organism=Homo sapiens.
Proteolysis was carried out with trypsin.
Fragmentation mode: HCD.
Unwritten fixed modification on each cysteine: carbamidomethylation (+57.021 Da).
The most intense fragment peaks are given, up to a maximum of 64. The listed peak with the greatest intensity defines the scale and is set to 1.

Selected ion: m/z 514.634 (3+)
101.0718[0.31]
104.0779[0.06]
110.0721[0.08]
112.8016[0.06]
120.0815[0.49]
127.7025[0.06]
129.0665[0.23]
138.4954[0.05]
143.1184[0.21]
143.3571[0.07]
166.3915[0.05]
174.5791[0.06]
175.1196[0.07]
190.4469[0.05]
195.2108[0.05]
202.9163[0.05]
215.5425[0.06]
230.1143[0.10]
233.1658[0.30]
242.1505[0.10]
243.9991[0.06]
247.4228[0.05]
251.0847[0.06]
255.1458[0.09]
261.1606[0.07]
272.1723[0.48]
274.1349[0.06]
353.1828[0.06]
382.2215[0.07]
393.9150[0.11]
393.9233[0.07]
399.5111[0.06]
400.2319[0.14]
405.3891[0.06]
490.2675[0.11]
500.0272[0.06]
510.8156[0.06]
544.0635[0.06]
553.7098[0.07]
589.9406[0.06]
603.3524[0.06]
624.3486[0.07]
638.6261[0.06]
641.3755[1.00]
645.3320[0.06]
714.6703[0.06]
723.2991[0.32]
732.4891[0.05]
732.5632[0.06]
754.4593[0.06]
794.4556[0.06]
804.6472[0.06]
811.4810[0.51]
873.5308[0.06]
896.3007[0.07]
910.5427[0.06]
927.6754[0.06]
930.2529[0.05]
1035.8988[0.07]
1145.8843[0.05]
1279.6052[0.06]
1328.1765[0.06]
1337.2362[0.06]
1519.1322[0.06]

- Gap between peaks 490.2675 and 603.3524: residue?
  Observed 113.0849, residue mass 113.0841, matched to leucine or isoleucine (L/I).

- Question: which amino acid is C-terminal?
  Arginine, symbol R.

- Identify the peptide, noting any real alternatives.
  IFTQLQGLQLQPR
ID confidence: 0.99

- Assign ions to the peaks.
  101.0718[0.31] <immonium Q>
104.0779[0.06] <unknown>
110.0721[0.08] <unknown>
112.8016[0.06] <unknown>
120.0815[0.49] <immonium F>
127.7025[0.06] <unknown>
129.0665[0.23] <unknown>
138.4954[0.05] <unknown>
143.1184[0.21] <unknown>
143.3571[0.07] <unknown>
166.3915[0.05] <unknown>
174.5791[0.06] <unknown>
175.1196[0.07] <y1>
190.4469[0.05] <unknown>
195.2108[0.05] <unknown>
202.9163[0.05] <unknown>
215.5425[0.06] <unknown>
230.1143[0.10] <int(TQ)>
233.1658[0.30] <a2>
242.1505[0.10] <int(QL)>
243.9991[0.06] <unknown>
247.4228[0.05] <unknown>
251.0847[0.06] <unknown>
255.1458[0.09] <y2-NH3>
261.1606[0.07] <b2>
272.1723[0.48] <y2>
274.1349[0.06] <unknown>
353.1828[0.06] <unknown>
382.2215[0.07] <y3-H2O>
393.9150[0.11] <unknown>
393.9233[0.07] <unknown>
399.5111[0.06] <unknown>
400.2319[0.14] <y3>
405.3891[0.06] <unknown>
490.2675[0.11] <b4>
500.0272[0.06] <unknown>
510.8156[0.06] <unknown>
544.0635[0.06] <unknown>
553.7098[0.07] <unknown>
589.9406[0.06] <unknown>
603.3524[0.06] <b5>
624.3486[0.07] <y5-NH3>
638.6261[0.06] <unknown>
641.3755[1.00] <y5>
645.3320[0.06] <unknown>
714.6703[0.06] <unknown>
723.2991[0.32] <unknown>
732.4891[0.05] <unknown>
732.5632[0.06] <unknown>
754.4593[0.06] <y6>
794.4556[0.06] <y7-NH3>
804.6472[0.06] <unknown>
811.4810[0.51] <y7>
873.5308[0.06] <unknown>
896.3007[0.07] <unknown>
910.5427[0.06] <unknown>
927.6754[0.06] <unknown>
930.2529[0.05] <unknown>
1035.8988[0.07] <unknown>
1145.8843[0.05] <unknown>
1279.6052[0.06] <unknown>
1328.1765[0.06] <unknown>
1337.2362[0.06] <unknown>
1519.1322[0.06] <unknown>

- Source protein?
  Calcium-responsive transcription factor (CARF, Q8N187), residues 558 to 570.

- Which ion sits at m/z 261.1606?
  What appears at m/z 261.1606 is b2, namely the first 2 residues (IF), charge 1+.

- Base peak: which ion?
  That's y5 at m/z 641.3755, in other words the last 5 residues (QLQPR), charge 1+.